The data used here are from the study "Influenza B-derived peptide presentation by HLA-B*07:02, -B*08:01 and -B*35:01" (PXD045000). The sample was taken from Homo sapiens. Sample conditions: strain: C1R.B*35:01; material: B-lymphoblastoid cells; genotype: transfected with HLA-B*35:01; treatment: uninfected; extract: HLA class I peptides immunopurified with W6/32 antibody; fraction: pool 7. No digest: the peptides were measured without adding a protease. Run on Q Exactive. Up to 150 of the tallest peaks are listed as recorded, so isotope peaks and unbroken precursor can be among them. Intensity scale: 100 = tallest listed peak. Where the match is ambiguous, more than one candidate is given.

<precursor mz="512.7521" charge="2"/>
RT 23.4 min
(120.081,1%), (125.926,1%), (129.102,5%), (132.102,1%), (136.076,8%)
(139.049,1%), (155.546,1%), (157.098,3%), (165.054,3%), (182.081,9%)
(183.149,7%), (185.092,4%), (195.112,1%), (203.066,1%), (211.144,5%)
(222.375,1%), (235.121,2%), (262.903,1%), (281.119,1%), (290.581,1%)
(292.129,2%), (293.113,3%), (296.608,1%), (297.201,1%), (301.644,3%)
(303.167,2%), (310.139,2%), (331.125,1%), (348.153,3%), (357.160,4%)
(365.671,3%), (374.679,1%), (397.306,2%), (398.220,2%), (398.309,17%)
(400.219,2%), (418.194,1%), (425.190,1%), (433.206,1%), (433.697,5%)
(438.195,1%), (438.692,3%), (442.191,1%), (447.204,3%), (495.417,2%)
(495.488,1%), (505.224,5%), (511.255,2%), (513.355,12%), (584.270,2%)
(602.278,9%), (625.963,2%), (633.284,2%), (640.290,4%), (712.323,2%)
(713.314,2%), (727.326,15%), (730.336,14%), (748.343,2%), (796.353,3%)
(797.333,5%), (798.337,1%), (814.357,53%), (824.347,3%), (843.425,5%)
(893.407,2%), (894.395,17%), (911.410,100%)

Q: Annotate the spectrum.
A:
ion	m/z
y1 +Y	182.081
y2 +Q	310.139
y5 +KSD	640.290
y6 +S	727.326
y7 +S	814.357
y8 +P	911.410
b2 +LP	211.144
b8	843.425
y2-H2O	292.129
y2-NH3	293.113
y7-H2O	796.353
y7-NH3	797.333
y8-H2O	893.407
y8-H2O^2	447.204
a2	183.149
int PS-CO	157.098
int PS	185.092
int SD	203.066
int SSK	303.167
int SDQ	331.125
int PSSK	400.219
int SKSD	418.194
int PSSKSD	602.278
Y immonium	136.076
y7-NH3 isotope	798.337

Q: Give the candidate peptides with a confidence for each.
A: LPSSKSDQY (0.99)

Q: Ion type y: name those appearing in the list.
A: y1, y2, y5, y6, y7 and y8.

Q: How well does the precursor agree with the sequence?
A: The m/z should be 512.7509 in theory, so the error is +2.3 ppm.

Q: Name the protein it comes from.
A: WD repeat and coiled-coil-containing protein (WDCP, Q9H6R7), residues 414 to 422.

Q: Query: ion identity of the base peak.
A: m/z 911.410 is assigned as y8, that is, the last 8 residues (PSSKSDQY), charge 1+.